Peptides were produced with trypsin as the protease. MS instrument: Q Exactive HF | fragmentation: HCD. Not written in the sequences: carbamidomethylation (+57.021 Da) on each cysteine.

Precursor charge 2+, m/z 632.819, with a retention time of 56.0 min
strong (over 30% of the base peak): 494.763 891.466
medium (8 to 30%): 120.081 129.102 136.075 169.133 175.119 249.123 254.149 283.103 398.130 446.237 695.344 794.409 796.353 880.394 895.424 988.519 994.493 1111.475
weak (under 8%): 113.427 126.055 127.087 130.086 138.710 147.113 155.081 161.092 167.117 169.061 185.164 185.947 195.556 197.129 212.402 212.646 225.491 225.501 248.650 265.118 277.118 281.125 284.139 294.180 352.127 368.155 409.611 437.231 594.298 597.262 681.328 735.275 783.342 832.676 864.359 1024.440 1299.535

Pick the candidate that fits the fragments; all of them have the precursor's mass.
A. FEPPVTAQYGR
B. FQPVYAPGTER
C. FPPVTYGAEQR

A, i.e. FEPPVTAQYGR. b and y ions matched: 9 for A, 1 for B and 1 for C.

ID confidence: near certain, 99%
Peak assignments:
- 120.08: imm(F)
- 136.08: imm(Y)
- 169.13: internal-PV-28
- 175.12: y1
- 197.13: internal-PV
- 249.12: a2
- 277.12: b2
- 294.18: internal-PPV
- 437.23: y8-18^2
- 446.24: y8^2
- 494.76: y9^2
- 594.30: y5
- 695.34: y6
- 794.41: y7
- 891.47: y8
- 988.52: y9